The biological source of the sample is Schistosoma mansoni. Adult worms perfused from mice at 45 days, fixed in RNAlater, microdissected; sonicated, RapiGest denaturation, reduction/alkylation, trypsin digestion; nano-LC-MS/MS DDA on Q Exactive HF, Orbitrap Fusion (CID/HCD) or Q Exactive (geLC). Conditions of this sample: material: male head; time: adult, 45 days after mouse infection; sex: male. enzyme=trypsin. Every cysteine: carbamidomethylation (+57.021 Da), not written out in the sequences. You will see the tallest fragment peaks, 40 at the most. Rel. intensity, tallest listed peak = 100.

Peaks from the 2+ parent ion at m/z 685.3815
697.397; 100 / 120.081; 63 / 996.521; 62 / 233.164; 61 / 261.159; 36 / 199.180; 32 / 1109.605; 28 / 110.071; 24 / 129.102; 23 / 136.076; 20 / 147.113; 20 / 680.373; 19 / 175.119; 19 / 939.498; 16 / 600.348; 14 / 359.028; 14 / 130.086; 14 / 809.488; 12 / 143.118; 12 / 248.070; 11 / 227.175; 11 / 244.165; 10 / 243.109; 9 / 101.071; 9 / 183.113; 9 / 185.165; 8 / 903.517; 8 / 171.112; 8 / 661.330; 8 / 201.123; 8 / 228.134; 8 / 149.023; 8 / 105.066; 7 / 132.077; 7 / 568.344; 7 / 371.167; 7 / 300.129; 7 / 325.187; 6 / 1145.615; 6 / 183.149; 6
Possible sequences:
  LFLGGGQPPSIQR 0.99
Mods: none; Elemental formula: C62H100N18O17; Monoisotopic mass: 1368.7514 Da; Precursor error: -2.1 ppm; Backbone bonds with an ion: 6 of 12; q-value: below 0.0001; Observed mass: 1368.748 Da
Peak annotations: 175.12 y1, 600.35 y5, 697.40 y6, 939.50 y9, 996.52 y10, 1109.61 y11, 261.16 b2, 680.37 y6-NH3, 233.16 a2, 143.12 int. LG-CO, 171.11 int. LG, 183.11 int. SI-H2O, 201.12 int. SI, 228.13 int. LGG, 243.11 int. GGQ, 300.13 int. GGGQ, 101.07 immonium Q, 120.08 immonium F